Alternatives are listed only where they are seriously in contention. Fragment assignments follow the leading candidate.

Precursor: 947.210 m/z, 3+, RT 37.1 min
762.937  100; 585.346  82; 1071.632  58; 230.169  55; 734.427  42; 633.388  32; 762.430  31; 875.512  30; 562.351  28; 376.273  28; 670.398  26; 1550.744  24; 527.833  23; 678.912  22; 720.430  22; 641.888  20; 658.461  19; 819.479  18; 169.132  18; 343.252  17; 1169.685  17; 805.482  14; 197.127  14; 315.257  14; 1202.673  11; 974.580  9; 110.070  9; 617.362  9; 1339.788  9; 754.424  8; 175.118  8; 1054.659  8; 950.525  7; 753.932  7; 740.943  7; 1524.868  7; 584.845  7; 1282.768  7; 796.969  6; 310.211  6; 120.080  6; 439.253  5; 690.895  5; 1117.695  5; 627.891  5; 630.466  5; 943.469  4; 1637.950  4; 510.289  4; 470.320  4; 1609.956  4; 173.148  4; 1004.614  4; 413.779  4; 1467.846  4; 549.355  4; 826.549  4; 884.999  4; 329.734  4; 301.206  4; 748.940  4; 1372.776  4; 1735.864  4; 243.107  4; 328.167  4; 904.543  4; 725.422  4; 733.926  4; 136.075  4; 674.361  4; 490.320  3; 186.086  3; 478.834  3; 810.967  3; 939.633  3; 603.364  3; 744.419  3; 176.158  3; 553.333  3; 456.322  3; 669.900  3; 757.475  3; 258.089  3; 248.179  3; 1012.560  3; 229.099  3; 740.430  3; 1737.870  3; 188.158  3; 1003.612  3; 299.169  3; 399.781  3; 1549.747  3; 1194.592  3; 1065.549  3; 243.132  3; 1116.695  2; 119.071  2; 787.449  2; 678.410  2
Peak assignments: internal PV-CO (169.132), internal GQ (186.086), internal PV (197.127), internal MP (229.099), tag ion (230.169), internal GQG (243.107), internal LE (243.132), internal LGQ (299.169), b1 (301.206), internal PVL (310.211), internal MPV (328.167), b2 2+ (329.734), y1 (376.273), b4 2+ (413.779), internal PVLE (439.253), b5 2+ (470.320), internal PVLEA (510.289), b6 2+ (527.833), y2 (562.351), b7 2+ (585.346), a2 (630.466), y3 (633.388), b8 2+ (641.888), b2 (658.461), b9 2+ (670.398), b10-H2O 2+ (725.422), b10 2+ (734.427), y4-H2O (744.419), b11-H2O 2+ (753.932), b11-NH3 2+ (754.424), y4 (762.430), b11 2+ (762.937), b12-NH3 2+ (810.967), b12 2+ (819.479), b4 (826.549), y5 (875.512), b13 2+ (884.999), b5 (939.633), y6 (974.580), b6 (1054.659), y7 (1071.632), b7 (1169.685), y8 (1202.673), b8 (1282.768), b9 (1339.788), y10 (1372.776), b10 (1467.846), b11 (1524.868), a12 (1609.956), b12 (1637.950)
ID: (tmt)-AK(tmt)PALDDLGQGLMPVLEAWK(tmt) 99%
Formula: C122[13C]12H218N27[15N]3O34S | Matched intensity: 74% | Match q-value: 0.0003 | Precursor neutral mass: 2838.608 Da | Residues whose order the peaks leave open: P3-A4

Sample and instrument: They suggest casein labelled with tandem mass tags (TMT) and measured in four runs, possibly as a method or standard test. The sample was digested using trypsin. Fragmentation was carried out by HCD.